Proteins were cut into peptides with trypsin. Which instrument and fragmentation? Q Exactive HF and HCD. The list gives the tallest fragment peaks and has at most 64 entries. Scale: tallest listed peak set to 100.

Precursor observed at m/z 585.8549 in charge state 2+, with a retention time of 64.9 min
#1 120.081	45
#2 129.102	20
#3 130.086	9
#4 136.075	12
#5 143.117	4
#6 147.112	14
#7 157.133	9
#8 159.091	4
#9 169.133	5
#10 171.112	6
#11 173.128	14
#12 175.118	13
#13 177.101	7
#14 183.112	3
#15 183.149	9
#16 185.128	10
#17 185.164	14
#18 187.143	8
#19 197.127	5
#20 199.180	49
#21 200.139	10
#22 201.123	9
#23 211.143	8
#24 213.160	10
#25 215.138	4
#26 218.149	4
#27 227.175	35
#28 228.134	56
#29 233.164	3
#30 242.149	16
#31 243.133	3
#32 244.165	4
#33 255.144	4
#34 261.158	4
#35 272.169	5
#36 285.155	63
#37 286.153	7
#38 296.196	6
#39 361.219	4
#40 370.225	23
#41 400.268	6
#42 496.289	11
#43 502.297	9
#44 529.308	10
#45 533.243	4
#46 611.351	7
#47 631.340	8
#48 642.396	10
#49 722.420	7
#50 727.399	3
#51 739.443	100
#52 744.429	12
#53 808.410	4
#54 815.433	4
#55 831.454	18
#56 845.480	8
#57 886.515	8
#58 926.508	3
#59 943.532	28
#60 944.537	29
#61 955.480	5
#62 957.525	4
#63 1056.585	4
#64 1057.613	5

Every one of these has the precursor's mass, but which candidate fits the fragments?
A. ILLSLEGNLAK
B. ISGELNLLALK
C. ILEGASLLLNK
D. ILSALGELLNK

Result: A, ILLSLEGNLAK.

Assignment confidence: confident
Matched peaks: 129.10 y1-H2O; 130.09 y1-NH3; 147.11 y1; 199.18 a2; 200.14 y2-H2O; 201.12 y2-NH3; 218.15 y2; 227.18 b2; 285.16 int(GNL); 502.30 y5; 631.34 y6; 727.40 y7-NH3; 744.43 y7; 831.45 y8; 944.54 y9; 1057.61 y10